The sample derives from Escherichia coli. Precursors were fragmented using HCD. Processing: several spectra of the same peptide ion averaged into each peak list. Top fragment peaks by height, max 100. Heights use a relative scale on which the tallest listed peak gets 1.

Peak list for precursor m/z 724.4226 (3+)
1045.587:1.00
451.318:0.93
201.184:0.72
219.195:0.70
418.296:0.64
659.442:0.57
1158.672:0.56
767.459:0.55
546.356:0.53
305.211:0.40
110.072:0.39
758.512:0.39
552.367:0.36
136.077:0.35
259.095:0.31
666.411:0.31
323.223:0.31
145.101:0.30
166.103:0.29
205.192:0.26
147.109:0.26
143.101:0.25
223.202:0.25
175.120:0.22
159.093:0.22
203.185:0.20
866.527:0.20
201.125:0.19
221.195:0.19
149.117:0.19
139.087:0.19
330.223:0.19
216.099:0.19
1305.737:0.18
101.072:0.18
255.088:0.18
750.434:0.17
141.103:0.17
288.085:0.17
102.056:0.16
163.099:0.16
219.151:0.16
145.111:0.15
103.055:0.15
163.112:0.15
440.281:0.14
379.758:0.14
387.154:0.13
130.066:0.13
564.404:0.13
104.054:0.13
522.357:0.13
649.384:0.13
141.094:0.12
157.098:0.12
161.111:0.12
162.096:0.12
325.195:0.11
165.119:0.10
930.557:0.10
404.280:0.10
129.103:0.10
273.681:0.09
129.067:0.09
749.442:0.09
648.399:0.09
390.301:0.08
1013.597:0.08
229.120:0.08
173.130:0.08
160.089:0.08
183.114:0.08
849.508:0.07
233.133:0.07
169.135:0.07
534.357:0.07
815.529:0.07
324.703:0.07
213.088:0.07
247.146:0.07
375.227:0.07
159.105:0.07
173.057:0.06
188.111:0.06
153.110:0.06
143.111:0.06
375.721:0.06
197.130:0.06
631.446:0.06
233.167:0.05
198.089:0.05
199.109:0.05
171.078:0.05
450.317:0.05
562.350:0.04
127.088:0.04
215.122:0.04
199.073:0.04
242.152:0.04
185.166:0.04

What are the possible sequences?
1) (itraq8)-IQLVGDDLFVTNTK(itraq8) (prob. 0.99)

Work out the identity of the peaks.
451.318	y1
552.367	y2
666.411	y3
767.459	y4
866.527	y5
1013.597	y6
418.296	b1
546.356	b2
659.442	b3
758.512	b4
815.529	b5
930.557	b6
1045.587	b7
1158.672	b8
1305.737	b9
534.357	y2-H2O
648.399	y3-H2O
649.384	y3-NH3
324.703	y3-H2O^2
325.195	y3-NH3^2
749.442	y4-H2O
750.434	y4-NH3
375.227	y4-H2O^2
375.721	y4-NH3^2
849.508	y5-NH3
390.301	a1
631.446	a3
288.085	int. GDD
387.154	int. VGDD
101.072	immonium Q
305.211	tag ion

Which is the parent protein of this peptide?
Enolase (eno, P0A6P9), residues 312 to 325.

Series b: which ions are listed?
b1, b2, b3, b4, b5, b6, b7, b8 and b9.